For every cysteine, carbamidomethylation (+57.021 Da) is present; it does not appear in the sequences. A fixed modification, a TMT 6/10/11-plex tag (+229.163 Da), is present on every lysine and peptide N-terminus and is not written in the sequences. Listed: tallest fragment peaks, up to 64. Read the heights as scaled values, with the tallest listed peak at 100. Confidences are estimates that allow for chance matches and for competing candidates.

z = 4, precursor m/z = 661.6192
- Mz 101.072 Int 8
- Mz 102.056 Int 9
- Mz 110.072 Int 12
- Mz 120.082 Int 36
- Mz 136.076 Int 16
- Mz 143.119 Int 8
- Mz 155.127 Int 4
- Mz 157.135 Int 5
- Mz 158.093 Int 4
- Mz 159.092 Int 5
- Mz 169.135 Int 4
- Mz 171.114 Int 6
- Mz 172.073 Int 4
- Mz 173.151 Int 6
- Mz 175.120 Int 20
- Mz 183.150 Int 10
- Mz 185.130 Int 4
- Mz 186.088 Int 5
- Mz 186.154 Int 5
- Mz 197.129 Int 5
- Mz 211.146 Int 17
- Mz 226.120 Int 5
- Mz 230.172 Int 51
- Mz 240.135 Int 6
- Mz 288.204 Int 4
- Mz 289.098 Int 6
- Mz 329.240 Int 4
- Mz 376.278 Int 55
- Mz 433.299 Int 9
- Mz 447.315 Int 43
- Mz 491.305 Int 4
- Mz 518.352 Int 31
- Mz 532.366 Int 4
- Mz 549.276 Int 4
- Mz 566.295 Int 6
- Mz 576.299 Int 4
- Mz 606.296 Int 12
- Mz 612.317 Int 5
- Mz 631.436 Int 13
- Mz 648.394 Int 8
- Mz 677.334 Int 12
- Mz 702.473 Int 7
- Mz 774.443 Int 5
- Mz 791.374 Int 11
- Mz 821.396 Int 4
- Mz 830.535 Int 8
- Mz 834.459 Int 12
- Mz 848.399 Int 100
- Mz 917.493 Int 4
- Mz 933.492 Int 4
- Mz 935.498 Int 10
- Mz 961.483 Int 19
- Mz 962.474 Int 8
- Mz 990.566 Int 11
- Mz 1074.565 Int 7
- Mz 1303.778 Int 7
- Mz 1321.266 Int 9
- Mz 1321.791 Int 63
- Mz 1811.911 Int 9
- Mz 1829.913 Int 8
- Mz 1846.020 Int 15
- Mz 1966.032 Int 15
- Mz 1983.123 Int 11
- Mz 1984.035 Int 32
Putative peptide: GMMGANGILGAGAPLICGAALAAK
Reliability: 99%
PTMs: only the fixed ones | Calculated monoisotopic mass: 2642.4476 Da | Species: Cupriavidus necator | Order not shown by the fragments: G1-M3, G10-I16, G18-A19
Peak identities:
| m/z | ion |
|---|---|
| 186.088 | int. GAG |
| 226.120 | int. GAP |
| 230.172 | cleaved tag |
| 289.098 | int. CGA |
| 376.278 | y1 |
| 447.315 | y2 |
| 518.352 | y3 |
| 549.276 | b3 |
| 606.296 | b4 |
| 612.317 | int. PLICGA |
| 631.436 | y4 |
| 677.334 | b5 |
| 702.473 | y5 |
| 791.374 | b6 |
| 830.535 | y7 |
| 848.399 | b7 |
| 933.492 | a8 |
| 961.483 | b8 |
| 990.566 | y8 |
| 1074.565 | b9 |

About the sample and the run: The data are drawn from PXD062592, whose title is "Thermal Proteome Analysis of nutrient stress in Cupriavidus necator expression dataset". The sample comes from Cupriavidus necator H16. The study examines how Cupriavidus necator H16 responds to nitrogen limitation, which induces PHA bioplastic production. Cells were grown 48 h in minimal gluconate medium with full or limited ammonium. They were compared by expression proteomics and by TMT-labelled thermal proteome profiling of intact cells across a heat gradient. Sample details: strain: H16; material: cells. The peptides come from proteins digested with trypsin. Acquisition instrument: Q Exactive. Fragments with a clear isotope pattern were recalculated as singly charged ions.